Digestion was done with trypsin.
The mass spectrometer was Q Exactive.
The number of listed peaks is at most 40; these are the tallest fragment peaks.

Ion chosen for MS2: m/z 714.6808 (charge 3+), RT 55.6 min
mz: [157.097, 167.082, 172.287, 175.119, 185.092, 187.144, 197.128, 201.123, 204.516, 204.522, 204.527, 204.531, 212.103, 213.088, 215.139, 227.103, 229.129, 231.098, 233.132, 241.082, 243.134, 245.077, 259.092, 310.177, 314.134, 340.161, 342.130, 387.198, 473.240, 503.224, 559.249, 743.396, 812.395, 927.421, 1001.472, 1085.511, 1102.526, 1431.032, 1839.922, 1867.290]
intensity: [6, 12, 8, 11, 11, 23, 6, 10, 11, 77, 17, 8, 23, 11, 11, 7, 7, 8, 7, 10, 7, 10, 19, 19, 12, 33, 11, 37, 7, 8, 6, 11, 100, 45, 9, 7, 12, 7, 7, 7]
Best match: KKDELEEETLDPNQYYK
Match confidence: 90%
Modifications: none | Elemental formula: C94H144N22O35 | Calculated mass: 2141.0164 Da | Precursor mass error: +1.9 ppm | Matched intensity: 38% | Bond coverage: 7 of 16 | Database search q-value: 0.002 | Order taken from the database: K1-E6, P12-Q14, Y16-K17
Peak assignments: [(310.177, "y2"), (340.161, "internal PNQ"), (473.240, "y3"), (503.224, "internal PNQY"), (743.396, "b6"), (812.395, "y6"), (927.421, "y7"), (1001.472, "b8"), (1085.511, "b9-17"), (1102.526, "b9")]